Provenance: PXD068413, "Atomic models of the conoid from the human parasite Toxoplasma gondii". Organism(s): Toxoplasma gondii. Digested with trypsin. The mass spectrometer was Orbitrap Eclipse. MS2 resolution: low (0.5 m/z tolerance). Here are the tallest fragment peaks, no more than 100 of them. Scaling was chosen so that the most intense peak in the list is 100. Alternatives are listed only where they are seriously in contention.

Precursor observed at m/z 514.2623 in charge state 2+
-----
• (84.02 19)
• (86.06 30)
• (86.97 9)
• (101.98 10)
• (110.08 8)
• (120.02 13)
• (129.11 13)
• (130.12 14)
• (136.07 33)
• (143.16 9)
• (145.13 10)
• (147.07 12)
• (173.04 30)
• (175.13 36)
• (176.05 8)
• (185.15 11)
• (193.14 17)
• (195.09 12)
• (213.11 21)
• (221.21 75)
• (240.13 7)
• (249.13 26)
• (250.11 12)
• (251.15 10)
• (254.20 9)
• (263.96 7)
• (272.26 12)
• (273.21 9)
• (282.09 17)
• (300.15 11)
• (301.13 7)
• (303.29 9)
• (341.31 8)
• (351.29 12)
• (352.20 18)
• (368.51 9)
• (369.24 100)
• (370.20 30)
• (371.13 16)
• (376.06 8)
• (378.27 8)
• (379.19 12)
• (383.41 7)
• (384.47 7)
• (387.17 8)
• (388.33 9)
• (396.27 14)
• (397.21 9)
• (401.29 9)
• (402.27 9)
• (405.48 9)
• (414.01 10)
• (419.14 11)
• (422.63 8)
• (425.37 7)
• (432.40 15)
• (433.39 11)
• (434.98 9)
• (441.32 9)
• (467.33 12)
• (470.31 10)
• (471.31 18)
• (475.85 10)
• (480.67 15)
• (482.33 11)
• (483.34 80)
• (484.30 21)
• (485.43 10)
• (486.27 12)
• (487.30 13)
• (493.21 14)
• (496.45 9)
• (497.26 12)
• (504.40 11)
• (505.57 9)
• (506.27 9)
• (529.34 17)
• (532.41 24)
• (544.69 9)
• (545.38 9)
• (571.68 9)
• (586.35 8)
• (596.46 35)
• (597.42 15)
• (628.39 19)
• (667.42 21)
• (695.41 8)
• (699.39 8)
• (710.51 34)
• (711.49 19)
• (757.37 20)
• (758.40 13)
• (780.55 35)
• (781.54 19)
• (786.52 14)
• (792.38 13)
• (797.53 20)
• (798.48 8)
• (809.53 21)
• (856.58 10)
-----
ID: [+42.0106]-STSNINPPR
Confidence in the match: 99%
Calculated mass: 1026.5094 Da
Error: +0.6 ppm
Cleavages seen: 8 of 8
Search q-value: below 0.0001
Species: Toxoplasma gondii
Measured neutral mass: 1026.510 Da
Annotated peaks: y(1) at 175.13, y(2) at 272.26, y(3) at 369.24, y(4) at 483.34, y(5) at 596.46, y(6) at 710.51, y(7) at 797.53, b(1) at 130.12, b(5) at 545.38, y(2)-H2O at 254.20, y(3)-H2O at 351.29, b(2)-H2O at 213.11, b(3)-H2O at 300.15, y(3) isotope at 370.20, y(4) isotope at 484.30, y(5) isotope at 597.42, y(6) isotope at 711.49, y(7) isotope at 798.48